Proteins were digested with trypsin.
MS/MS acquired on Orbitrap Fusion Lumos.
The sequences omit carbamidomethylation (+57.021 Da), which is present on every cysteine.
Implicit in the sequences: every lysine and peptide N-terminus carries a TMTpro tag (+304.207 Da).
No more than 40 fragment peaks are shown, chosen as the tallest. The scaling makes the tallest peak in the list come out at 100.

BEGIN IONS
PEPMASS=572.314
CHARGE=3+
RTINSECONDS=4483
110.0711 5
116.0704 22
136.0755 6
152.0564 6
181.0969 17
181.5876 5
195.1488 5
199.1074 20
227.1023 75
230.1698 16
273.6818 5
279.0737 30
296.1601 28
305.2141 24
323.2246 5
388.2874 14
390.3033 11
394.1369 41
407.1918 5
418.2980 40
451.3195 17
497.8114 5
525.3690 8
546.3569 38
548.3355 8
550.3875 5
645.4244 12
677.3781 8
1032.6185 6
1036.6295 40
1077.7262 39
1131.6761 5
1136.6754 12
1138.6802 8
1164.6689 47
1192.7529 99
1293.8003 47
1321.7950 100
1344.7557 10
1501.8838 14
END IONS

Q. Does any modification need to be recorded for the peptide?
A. Yes. Reportable: phosphorylation on T8.

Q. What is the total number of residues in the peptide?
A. A total of 9 residues.

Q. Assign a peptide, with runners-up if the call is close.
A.
#1 IQVKDEPT[+79.9663]P, almost certain, 99%

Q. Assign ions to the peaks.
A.
  116.0704 y1
  199.1074 y2-H3PO4
  227.1023 internal EP
  279.0737 y2-H2O
  296.1601 y3-H3PO4
  305.2141 intact tag
  390.3033 a1
  394.1369 y3
  418.2980 b1
  546.3569 b2
  548.3355 internal KD
  645.4244 b3
  677.3781 internal KDE
  1077.7262 b4
  1192.7529 b5
  1293.8003 a6
  1321.7950 b6
  1501.8838 b8-H3PO4